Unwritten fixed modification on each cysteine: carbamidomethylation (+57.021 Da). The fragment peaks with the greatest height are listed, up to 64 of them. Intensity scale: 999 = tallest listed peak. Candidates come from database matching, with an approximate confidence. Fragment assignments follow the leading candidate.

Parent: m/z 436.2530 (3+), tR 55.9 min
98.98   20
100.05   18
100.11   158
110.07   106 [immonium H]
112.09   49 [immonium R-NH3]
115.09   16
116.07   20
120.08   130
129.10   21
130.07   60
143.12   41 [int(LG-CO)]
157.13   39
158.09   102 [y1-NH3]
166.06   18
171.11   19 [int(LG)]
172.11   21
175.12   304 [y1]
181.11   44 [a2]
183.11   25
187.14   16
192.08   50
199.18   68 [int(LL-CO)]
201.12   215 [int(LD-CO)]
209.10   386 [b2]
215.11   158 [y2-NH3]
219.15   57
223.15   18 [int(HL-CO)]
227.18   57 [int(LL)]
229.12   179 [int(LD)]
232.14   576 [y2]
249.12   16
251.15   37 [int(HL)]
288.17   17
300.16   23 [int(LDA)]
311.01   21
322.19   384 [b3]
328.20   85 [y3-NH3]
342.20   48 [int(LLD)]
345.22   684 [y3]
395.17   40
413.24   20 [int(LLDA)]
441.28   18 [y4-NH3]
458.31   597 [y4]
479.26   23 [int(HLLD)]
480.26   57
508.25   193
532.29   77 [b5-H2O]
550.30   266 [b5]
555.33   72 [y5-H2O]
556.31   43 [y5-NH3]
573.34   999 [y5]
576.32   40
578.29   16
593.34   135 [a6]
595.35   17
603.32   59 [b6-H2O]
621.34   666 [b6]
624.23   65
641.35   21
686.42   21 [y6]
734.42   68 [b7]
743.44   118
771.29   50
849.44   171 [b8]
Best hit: AHLLDALDLLGR
Estimated probability: 0.99
Mods: none | Formula: C58H99N17O17 | Calculated monoisotopic mass: 1305.7405 Da | Mass error: -2.5 ppm | Intensity explained: 84% | Bond coverage: 9 of 11

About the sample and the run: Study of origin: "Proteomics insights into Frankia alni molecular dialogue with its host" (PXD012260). Organism of origin: Frankia alni ACN14a. Sample details: strain: ACN14a. Protein digestion was performed with trypsin. Acquired on Q Exactive.